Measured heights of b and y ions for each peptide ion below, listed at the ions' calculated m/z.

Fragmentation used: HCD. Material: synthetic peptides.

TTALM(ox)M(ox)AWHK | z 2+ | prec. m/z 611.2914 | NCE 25
147.113 / 17 y1
203.103 / 25 b2
274.140 / 21 b3
284.172 / 23 y2
387.224 / 8 b4
418.183 / 5 y6++
470.251 / 14 y3
474.725 / 22 y7++
510.244 / 100 y8++
534.259 / 5 b5
538.239 / 4 b9++
541.288 / 9 y4
560.768 / 25 y9++
688.324 / 18 y5
752.332 / 4 b7
835.359 / 38 y6
938.411 / 5 b8
948.443 / 27 y7
1019.480 / 44 y8
1075.470 / 15 b9

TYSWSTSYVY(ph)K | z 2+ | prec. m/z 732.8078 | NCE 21
147.113 / 4 y1
265.118 / 51 b2
352.150 / 19 b3
390.142 / 11 y2
489.211 / 7 y3
538.230 / 5 b4
557.236 / 4 y8++
600.752 / 26 y9++
625.262 / 4 b5
652.274 / 9 y4
682.284 / 8 y10++
726.309 / 3 b6
739.306 / 13 y5
813.341 / 1 b7
840.354 / 19 y6
927.386 / 49 y7
1075.473 / 1 b9
1113.465 / 30 y8
1200.497 / 100 y9

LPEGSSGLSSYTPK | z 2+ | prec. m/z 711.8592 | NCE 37
147.113 / 17 y1
211.144 / 20 b2
244.166 / 100 y2
340.187 / 6 b3
345.213 / 22 y3
397.208 / 4 b4
484.240 / 2 b5
508.277 / 5 y4
595.309 / 10 y5
628.294 / 9 b7
655.317 / 23 y13++
682.341 / 20 y6
741.378 / 2 b8
795.425 / 5 y7
852.446 / 12 y8
915.442 / 2 b10
939.478 / 13 y9
1026.510 / 8 y10
1083.532 / 35 y11
1212.574 / 24 y12
1309.627 / 4 y13

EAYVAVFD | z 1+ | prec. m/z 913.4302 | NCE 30
201.087 / 37 b2
281.113 / 40 y2
364.150 / 97 b3
463.219 / 57 b4
534.256 / 100 b5
633.324 / 18 b6

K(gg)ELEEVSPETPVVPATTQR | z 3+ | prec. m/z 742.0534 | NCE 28
175.119 / 10 y1
337.185 / 15 y6++
372.188 / 5 b2
386.719 / 5 y7++
484.780 / 14 y9++
485.272 / 9 b3
505.273 / 5 y4
535.304 / 6 y10++
576.310 / 5 y5
614.314 / 4 b4
628.804 / 5 b10++
648.351 / 9 y12++
673.363 / 97 y6
726.864 / 4 b12++
741.402 / 100 y14++
772.431 / 22 y7
842.425 / 12 b6
860.444 / 4 b15++
871.500 / 6 y8
929.457 / 28 b7
968.552 / 51 y9
991.507 / 5 y18++
1069.600 / 9 y10
1155.553 / 8 b9
1256.600 / 19 b10

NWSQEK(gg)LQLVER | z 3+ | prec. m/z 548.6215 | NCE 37
175.119 / 52 y1
301.130 / 22 b2
304.162 / 32 y2
388.162 / 4 b3
403.230 / 65 y3
516.314 / 98 y4
644.373 / 100 y5
645.263 / 4 b5
672.367 / 4 y10++
757.457 / 69 y6
765.407 / 2 y11++
999.595 / 21 y7
1128.637 / 21 y8
1256.696 / 4 y9

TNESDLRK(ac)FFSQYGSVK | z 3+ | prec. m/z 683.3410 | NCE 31
147.113 / 17 y1
216.098 / 35 b2
246.181 / 5 y2
345.140 / 4 b3
390.235 / 5 y4
493.749 / 4 b8++
553.298 / 23 y5
694.870 / 7 y11++
751.412 / 61 y12++
768.389 / 27 y7
808.925 / 29 y13++
852.441 / 73 y14++
915.457 / 25 y8
916.963 / 100 y15++
973.984 / 27 y16++
1062.526 / 5 y9

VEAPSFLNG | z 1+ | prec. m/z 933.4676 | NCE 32
190.082 / 17 y2
229.118 / 38 b2
300.155 / 30 b3
303.166 / 10 y3
397.208 / 4 b4
450.235 / 11 y4
484.240 / 9 b5
537.267 / 5 y5
631.309 / 23 b6
634.320 / 100 y6
705.357 / 28 y7
744.393 / 10 b7
858.436 / 4 b8

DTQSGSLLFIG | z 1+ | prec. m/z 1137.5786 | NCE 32
217.082 / 29 b2
345.140 / 25 b3
432.173 / 35 b4
489.194 / 28 b5
576.226 / 61 b6
689.310 / 100 b7
802.394 / 97 b8
949.463 / 42 b9

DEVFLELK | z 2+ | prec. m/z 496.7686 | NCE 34
147.113 / 12 y1
245.077 / 100 b2
260.197 / 35 y2
325.200 / 2 y5++
344.145 / 10 b3
389.239 / 16 y3
502.324 / 25 y4
649.392 / 52 y5
748.460 / 35 y6